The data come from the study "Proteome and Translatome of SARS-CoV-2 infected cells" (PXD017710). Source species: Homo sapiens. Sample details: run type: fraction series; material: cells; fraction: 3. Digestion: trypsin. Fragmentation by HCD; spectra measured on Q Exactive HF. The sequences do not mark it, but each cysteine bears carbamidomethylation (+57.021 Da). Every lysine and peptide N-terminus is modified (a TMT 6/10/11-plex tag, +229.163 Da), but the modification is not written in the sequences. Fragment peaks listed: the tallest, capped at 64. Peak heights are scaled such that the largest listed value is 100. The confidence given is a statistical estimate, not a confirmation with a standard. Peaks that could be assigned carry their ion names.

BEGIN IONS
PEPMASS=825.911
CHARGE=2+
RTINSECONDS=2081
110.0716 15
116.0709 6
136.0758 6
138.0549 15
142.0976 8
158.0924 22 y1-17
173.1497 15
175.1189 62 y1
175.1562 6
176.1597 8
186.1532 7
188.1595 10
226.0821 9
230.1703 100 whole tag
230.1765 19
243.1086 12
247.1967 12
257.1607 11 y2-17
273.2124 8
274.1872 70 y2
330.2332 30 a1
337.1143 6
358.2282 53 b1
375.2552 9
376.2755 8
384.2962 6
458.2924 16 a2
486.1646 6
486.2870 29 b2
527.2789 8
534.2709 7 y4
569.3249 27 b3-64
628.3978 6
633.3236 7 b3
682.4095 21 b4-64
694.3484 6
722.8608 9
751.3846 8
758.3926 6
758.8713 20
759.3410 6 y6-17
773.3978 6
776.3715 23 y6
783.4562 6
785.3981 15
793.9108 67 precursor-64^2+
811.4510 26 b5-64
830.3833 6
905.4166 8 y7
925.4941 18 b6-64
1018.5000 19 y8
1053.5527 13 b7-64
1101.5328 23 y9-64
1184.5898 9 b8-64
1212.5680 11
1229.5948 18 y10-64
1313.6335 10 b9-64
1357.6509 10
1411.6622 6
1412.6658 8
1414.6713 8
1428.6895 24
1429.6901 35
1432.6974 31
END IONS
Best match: QQM[Oxidation]LENQMEVR (99%)
Calculated monoisotopic mass: 1649.8068 Da
Bonds covered: 8 of 10
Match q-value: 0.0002
Taxon: Homo sapiens